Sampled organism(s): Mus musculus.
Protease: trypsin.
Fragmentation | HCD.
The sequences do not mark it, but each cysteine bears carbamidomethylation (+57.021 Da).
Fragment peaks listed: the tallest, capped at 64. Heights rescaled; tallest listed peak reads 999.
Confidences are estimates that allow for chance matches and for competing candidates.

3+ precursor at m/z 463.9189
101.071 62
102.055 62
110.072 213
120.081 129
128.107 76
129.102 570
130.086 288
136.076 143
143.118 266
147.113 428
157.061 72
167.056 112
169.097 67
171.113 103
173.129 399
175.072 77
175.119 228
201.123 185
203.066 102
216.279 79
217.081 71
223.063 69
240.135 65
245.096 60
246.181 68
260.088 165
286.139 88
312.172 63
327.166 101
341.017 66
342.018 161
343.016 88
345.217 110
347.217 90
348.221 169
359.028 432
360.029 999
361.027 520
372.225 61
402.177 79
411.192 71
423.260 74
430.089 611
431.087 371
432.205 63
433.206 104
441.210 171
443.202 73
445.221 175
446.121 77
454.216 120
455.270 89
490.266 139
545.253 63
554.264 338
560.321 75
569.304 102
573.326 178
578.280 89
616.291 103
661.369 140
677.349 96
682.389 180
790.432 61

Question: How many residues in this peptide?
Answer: 12 residues long.

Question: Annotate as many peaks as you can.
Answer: 147.113 (y(1) +K) | 423.260 (y(3) +YL) | 560.321 (y(4) +H) | 661.369 (y(5) +T) | 545.253 (b(5)) | 616.291 (b(6) +A) | 129.102 (y(1)-H2O) | 130.086 (y(1)-NH3) | 327.166 (b(3)-H2O) | 102.055 (imm(E)) | 110.072 (imm(H)) | 136.076 (imm(Y))

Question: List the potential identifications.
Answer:
1) KSEEAAITHYLK | confident